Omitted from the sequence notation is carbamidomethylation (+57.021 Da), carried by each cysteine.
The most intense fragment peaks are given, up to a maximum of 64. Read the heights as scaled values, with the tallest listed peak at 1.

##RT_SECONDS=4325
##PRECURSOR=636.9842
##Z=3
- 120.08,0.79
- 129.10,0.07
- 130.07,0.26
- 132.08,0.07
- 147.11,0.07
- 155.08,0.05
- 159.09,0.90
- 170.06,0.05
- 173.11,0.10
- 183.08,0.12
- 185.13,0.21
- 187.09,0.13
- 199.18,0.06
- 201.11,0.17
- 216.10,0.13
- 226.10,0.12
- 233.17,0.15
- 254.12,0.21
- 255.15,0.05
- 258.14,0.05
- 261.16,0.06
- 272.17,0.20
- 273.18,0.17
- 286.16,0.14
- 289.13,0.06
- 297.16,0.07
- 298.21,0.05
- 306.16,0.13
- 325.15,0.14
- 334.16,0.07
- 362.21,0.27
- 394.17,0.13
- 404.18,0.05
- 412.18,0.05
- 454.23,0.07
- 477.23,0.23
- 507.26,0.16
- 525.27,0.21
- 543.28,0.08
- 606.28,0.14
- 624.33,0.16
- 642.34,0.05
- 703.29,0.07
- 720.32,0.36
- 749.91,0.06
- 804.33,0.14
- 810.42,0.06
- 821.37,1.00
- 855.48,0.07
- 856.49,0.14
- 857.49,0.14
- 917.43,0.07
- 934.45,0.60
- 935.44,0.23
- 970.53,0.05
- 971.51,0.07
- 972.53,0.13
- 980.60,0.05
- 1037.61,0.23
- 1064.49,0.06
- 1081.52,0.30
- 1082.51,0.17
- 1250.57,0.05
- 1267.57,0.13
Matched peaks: 120.08 [imm F] | 129.10 [y1-H2O] | 147.11 [y1] | 159.09 [imm W] | 183.08 [b2-H2O] | 216.10 [TN internal] | 233.17 [FL-CO internal] | 258.14 [y2-NH3] | 261.16 [FL internal] | 286.16 [VW internal] | 306.16 [WF-CO internal] | 325.15 [b4-H2O] | 334.16 [WF internal] | 362.21 [y3] | 412.18 [b5-H2O] | 477.23 [y4] | 525.27 [b6-H2O] | 543.28 [b6] | 606.28 [y5] | 624.33 [b7-H2O] | 642.34 [b7] | 703.29 [y6-NH3] | 720.32 [y6] | 804.33 [y7-NH3] | 810.42 [b8-H2O] | 821.37 [y7] | 917.43 [y8-NH3] | 934.45 [y8] | 1064.49 [y9-NH3] | 1081.52 [y9] | 1250.57 [y10-NH3]
Peptide candidates: {"EAAASLVWFLTNEDSQK": 0.99}
Modified residues: none
Elemental formula: C85H129N21O29
Calculated mass: 1907.9265 Da
Error: +2.2 ppm
Explained intensity: 63%
Bond coverage: 10 of 16
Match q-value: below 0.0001
Protein: Sugar ABC transporter, periplasmic sugar-binding protein (BruAb1_0230, Q57FE7)
Residues: 330-346
Residues the ladder does not order: E1-L6, S15-Q16

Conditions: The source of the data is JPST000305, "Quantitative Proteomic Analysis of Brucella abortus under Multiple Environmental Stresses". Material from Brucella abortus was analysed. Experimental condition: strain: 104-M; material: cells. The peptides result from digestion with trypsin. The peptides were measured on Q Exactive.